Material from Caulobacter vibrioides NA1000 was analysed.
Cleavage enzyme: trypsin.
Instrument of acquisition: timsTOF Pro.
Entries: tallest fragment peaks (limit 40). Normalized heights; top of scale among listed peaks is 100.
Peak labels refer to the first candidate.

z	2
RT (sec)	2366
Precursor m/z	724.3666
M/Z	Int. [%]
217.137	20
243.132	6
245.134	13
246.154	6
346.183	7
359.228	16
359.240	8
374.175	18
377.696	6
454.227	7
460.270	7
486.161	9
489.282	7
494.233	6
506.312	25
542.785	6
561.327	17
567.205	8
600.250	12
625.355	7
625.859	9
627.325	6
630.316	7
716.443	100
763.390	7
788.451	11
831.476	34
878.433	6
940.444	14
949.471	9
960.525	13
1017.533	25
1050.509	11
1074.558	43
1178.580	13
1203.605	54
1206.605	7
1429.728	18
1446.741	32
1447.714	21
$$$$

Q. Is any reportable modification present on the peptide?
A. No, none.

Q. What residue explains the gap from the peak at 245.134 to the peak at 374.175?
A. The difference is 129.041, which corresponds to glutamate (E), residue mass 129.043.

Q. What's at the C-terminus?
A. Arginine [R].

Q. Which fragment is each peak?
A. [(246.154, "y2 +AR"), (359.240, "y3 +I"), (506.312, "y4 +F"), (716.443, "y6 +PL"), (831.476, "y7 +D"), (960.525, "y8 +E"), (1017.533, "y9 +G"), (1074.558, "y10 +G"), (1203.605, "y11 +E"), (245.134, "b2 +ML"), (374.175, "b3 +E"), (489.282, "y4-NH3"), (217.137, "a2"), (346.183, "a3"), (243.132, "LE internal")]

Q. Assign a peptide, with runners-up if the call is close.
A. MLEGGEDPLFIAR
Confidence in the match: 99%
Other possibilities: -

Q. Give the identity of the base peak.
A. The peak at m/z 716.443 is the ion y6, which here means the last 6 residues (PLFIAR), charge 1+.